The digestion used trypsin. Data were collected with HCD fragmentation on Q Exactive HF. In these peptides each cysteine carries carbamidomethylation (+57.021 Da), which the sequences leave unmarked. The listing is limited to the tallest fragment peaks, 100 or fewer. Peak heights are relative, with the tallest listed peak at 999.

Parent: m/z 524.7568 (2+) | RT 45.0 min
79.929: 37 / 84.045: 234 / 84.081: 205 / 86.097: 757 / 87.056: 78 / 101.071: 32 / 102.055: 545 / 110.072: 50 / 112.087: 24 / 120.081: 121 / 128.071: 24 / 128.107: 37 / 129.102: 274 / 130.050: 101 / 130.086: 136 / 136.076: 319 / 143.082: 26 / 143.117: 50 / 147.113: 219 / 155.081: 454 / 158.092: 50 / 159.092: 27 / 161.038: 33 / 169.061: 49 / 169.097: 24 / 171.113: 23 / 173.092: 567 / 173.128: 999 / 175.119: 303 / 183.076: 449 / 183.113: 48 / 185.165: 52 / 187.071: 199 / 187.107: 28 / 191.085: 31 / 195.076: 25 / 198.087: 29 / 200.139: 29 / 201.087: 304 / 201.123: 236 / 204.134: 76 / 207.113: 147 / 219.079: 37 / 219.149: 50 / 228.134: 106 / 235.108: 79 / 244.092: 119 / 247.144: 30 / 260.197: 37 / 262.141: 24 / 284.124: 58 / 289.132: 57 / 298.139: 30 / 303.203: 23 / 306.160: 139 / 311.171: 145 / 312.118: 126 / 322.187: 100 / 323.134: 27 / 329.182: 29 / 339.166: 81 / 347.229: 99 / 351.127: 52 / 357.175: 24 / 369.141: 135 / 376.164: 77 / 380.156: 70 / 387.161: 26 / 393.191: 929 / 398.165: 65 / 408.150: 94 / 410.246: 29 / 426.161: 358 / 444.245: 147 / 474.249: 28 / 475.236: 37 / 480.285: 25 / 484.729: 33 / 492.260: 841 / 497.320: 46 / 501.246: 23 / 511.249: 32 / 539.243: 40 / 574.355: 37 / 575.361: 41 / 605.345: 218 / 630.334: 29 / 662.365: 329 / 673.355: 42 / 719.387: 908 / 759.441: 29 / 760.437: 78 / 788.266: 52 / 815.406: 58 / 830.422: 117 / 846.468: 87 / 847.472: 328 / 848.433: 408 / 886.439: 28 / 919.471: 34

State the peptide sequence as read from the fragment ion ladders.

Precursor m/z = 524.7568, charge = 2+, neutral mass = 1047.499 Da.

The y ions, taken from the C-terminus, build up from water plus a proton (19.018):
y1 175.119: +156.101 = R
y2 306.160: +131.041 = M
y3 393.191: +87.031 = S
y4 492.260: +99.069 = V
y5 605.345: +113.085 = L/I
y6 662.365: +57.020 = G
y7 719.387: +57.022 = G
y8 848.433: +129.046 = E
y9 919.471: +71.038 = A
MH+ minus the last y ion: 129.04 = E

This spectrum was matched to EAEGGLVSMR, which has a computed mass of 1047.502 Da. These steps cannot tell L from I.

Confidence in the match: 99%
Ions assigned:
393.19 → y3
719.39 → y7
492.26 → y4
86.10 → immonium L/I
173.09 → a2
102.06 → a1
183.08 → b2-18
848.43 → y8
426.16 → b5-18
662.37 → y6
201.09 → b2
175.12 → y1
84.05 → immonium E-18
605.35 → y5
187.07 → int. EG
306.16 → y2
369.14 → b4-18
312.12 → b3-18
244.09 → int. EGG
830.42 → y8-18
228.13 → int. GGL
376.16 → y3-17
289.13 → y2-17
143.12 → int. GL-28
158.09 → y1-17
169.06 → int. EG-18
539.24 → b6-18
219.08 → int. SM
475.24 → y4-17
919.47 → y9
191.09 → int. SM-28
187.11 → int. VS
474.25 → y4-18
112.09 → immonium R-17
169.10 → int. VS-18
357.18 → int. EGGL
171.11 → int. GL